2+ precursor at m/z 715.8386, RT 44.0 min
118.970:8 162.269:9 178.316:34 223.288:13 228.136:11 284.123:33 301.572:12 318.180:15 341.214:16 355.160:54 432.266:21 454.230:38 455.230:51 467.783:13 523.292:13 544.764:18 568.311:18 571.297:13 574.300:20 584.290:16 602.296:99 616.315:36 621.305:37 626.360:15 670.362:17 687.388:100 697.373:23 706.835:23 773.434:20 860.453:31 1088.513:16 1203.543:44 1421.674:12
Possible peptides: {"AGVDC[Nethylmaleimide]SFERPPK": "secure"}
Modifications: N-ethylmaleimide on C5
Elemental formula: C62H95N17O20S
Calculated monoisotopic mass: 1429.6660 Da
Backbone bonds with an ion: 6 of 11
Order not fixed by the main ion series: A1-V3, E8-R9, P10-K12
Ions assigned: 228.14: b3, 341.21: y3, 544.76: y8(2+), 626.36: y5, 706.84: prec-18(2+), 773.43: y6, 860.45: y7, 1088.51: y8, 1203.54: y9

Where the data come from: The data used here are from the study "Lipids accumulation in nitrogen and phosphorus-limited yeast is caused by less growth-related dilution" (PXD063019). The study covers Yarrowia lipolytica and Rhodotorula toruloides. Experimental condition: strain: IFO0880; material: cells; method: label-free data-dependent acquisition, Orbitrap Fusion Lumos. The peptides result from digestion with trypsin. Peptides were fragmented with HCD.